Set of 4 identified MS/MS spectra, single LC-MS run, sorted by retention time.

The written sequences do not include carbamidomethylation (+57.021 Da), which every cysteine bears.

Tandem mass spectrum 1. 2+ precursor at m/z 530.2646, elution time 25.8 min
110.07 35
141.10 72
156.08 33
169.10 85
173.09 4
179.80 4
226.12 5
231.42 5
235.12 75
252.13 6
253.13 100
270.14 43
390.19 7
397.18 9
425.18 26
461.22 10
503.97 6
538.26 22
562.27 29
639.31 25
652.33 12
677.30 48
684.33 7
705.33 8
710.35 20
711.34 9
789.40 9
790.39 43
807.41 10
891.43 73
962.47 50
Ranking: {"PATLDTAHPH": "99%"}
Theoretical neutral mass: 1058.5145 Da
Error: +0.1 ppm
Backbone bonds with an ion: 9 of 9
Organism: Homo sapiens
Identified fragments:
  156.08 y1
  253.13 y2
  390.19 y3
  461.22 y4
  562.27 y5
  677.30 y6
  790.39 y7
  891.43 y8
  962.47 y9
  169.10 b2
  270.14 b3
  807.41 b8
  235.12 y2-H2O
  252.13 b3-H2O
  652.33 b7-H2O
  789.40 b8-H2O
  141.10 a2
  173.09 internal-AT
  425.18 internal-DTAH
  110.07 Imm-H

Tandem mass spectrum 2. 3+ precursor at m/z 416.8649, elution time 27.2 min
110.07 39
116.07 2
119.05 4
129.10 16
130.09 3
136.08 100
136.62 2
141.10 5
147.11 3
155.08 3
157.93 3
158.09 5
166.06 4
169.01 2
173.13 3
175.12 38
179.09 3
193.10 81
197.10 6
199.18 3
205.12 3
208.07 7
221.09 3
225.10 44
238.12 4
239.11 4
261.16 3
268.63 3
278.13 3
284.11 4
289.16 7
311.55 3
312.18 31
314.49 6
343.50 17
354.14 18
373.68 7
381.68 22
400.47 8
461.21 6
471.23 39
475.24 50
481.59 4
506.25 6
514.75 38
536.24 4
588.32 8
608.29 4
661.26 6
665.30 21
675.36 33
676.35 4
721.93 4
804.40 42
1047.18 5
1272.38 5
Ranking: {"GYSHESLYHR": "99%"}
Theoretical neutral mass: 1247.5683 Da
Error: +3.6 ppm
Backbone bonds with an ion: 8 of 9
Organism: Homo sapiens
Identified fragments:
  175.12 y1
  312.18 y2
  475.24 y3
  238.12 y3^2
  588.32 y4
  675.36 y5
  804.40 y6
  471.23 y7^2
  314.49 y7^3
  514.75 y8^2
  343.50 y8^3
  221.09 b2
  661.26 b6
  158.09 y1-NH3
  193.10 a2
  197.10 internal-SH-CO
  225.10 internal-SH
  354.14 internal-SHE
  110.07 Imm-H
  136.08 Imm-Y

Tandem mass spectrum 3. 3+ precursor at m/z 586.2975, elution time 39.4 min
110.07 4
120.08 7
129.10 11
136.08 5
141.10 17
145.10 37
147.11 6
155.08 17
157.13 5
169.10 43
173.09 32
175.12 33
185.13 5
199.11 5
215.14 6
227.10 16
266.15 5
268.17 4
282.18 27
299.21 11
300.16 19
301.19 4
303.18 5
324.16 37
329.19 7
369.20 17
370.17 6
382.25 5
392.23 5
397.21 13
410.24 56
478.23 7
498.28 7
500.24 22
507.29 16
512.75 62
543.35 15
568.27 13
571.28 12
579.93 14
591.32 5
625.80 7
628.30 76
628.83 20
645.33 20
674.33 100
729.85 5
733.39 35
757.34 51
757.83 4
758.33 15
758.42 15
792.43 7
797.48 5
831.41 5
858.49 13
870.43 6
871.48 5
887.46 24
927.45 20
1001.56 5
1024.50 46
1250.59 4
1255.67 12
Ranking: {"PALQPPEPGLEGAMGHR": "99%"}
Theoretical neutral mass: 1755.8726 Da
Error: -1.1 ppm
Backbone bonds with an ion: 13 of 16
Organism: Homo sapiens
Identified fragments:
  175.12 y1
  369.20 y3
  500.24 y4
  571.28 y5
  628.30 y6
  757.34 y7
  870.43 y8
  927.45 y9
  1024.50 y10
  512.75 y10^2
  1250.59 y12
  625.80 y12^2
  674.33 y13^2
  169.10 b2
  282.18 b3
  410.24 b4
  507.29 b5
  733.39 b7
  887.46 b9
  370.17 y7-H2O^2
  568.27 y11-H2O^2
  729.85 y14-NH3^2
  392.23 b4-H2O
  141.10 a2
  382.25 a4
  155.08 internal-PG
  157.13 internal-AL-CO
  185.13 internal-AL
  199.11 internal-PE-CO
  227.10 internal-PE
  268.17 internal-PGL
  300.16 internal-GLE
  324.16 internal-PPE
  397.21 internal-EPGL
  478.23 internal-PPEPG
  591.32 internal-PPEPGL
  110.07 Imm-H

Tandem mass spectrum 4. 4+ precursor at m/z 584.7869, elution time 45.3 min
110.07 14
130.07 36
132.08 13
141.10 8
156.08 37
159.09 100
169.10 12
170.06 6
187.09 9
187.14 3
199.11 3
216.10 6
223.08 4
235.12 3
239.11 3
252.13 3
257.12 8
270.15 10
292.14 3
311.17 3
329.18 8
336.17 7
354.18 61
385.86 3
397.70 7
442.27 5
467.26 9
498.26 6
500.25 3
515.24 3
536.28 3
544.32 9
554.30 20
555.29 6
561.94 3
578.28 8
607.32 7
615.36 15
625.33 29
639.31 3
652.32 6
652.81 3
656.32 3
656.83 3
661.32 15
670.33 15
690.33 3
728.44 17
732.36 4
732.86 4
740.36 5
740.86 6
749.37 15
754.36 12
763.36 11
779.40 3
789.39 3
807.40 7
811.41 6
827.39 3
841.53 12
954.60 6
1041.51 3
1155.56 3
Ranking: {"PATLDTAHPHGGPSWWASLPTH": "99%"}
Theoretical neutral mass: 2335.1134 Da
Error: +2.2 ppm
Backbone bonds with an ion: 14 of 21
Organism: Homo sapiens
Identified fragments:
  156.08 y1
  257.12 y2
  354.18 y3
  467.26 y4
  554.30 y5
  625.33 y6
  811.41 y7
  169.10 b2
  270.15 b3
  498.26 b5
  807.40 b8
  1041.51 b10
  1155.56 b12
  578.28 b12^2
  385.86 b12^3
  670.33 b14^2
  763.36 b15^2
  239.11 y2-H2O
  336.17 y3-H2O
  536.28 y5-H2O
  607.32 y6-H2O
  639.31 y12-H2O^2
  252.13 b3-H2O
  789.39 b8-H2O
  661.32 b14-H2O^2
  754.36 b15-H2O^2
  141.10 a2
  199.11 internal-PT
  235.12 internal-HP
  292.14 internal-PHG
  110.07 Imm-H
  159.09 Imm-W

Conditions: Species of origin: Homo sapiens. The fragmentation method was HCD.